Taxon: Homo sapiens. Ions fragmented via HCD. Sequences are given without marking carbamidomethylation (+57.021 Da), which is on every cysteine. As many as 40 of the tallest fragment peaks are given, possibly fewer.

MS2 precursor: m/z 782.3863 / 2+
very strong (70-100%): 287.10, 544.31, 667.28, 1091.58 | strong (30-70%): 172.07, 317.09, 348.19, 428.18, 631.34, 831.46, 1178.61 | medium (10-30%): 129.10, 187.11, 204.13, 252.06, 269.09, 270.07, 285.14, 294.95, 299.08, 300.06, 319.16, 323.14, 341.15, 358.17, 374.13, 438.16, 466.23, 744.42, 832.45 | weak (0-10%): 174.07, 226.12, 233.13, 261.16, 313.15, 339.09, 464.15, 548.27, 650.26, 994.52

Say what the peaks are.
129.10 = y1-H2O, 172.07 = b2, 187.11 = int VS, 261.16 = y2, 269.09 = b3-H2O, 270.07 = b3-NH3, 287.10 = b3, 348.19 = y3, 544.31 = y5, 548.27 = int PYSLS, 631.34 = y6, 744.42 = y7, 831.46 = y8, 994.52 = y9, 1091.58 = y10, 1178.61 = y11

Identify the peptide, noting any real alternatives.
GNDVSPYSLSPVSNK
How sure: 0.99